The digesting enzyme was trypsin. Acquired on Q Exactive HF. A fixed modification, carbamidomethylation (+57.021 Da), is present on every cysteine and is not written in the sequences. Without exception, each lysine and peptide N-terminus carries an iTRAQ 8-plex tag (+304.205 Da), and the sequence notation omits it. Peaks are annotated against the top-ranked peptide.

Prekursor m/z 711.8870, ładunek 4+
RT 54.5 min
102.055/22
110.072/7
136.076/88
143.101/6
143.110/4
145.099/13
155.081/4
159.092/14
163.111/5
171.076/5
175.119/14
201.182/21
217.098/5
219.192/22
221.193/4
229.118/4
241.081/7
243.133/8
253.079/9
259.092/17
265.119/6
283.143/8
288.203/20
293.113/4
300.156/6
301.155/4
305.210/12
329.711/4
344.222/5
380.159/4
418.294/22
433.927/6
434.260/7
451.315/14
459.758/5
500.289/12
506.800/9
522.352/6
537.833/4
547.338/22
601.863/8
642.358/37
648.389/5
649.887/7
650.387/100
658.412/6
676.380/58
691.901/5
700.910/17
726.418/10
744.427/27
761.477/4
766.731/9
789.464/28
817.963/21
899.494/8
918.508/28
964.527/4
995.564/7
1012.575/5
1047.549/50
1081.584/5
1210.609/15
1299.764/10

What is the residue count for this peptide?
The peptide is 19 residues long.

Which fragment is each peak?
y1 at 175.119; y2 at 288.203; y5 at 642.358; y6++ at 537.833; y8++ at 601.863; y9 at 1299.764; y9++ at 650.387; y9+++ at 433.927; y10++ at 700.910; y11++ at 744.427; y12++ at 817.963; y13++ at 899.494; y17+++ at 766.731; b1 at 418.294; b2 at 547.338; b3 at 676.380; b4 at 789.464; b5 at 918.508; b6 at 1047.549; b7 at 1210.609; y10-H2O++ at 691.901; a3 at 648.389; internal-PG at 155.081; internal-EE-H2O at 241.081; internal-EI at 243.133; internal-EE at 259.092; internal-EY-CO at 265.119; internal-EY at 293.113; immonium E at 102.055; immonium Y at 136.076; cleaved tag at 305.210; y9+++ M+1 at 434.260

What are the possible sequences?
LEEIEEYFSTPGAKPQEIR (99%)

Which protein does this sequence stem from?
Laminin subunit beta-1 (C7M84_007646, A0A423TBN1), residues 1350 to 1368.

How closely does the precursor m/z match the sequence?
Computed m/z 711.8864, giving +0.8 ppm error.

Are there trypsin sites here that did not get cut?
There are none.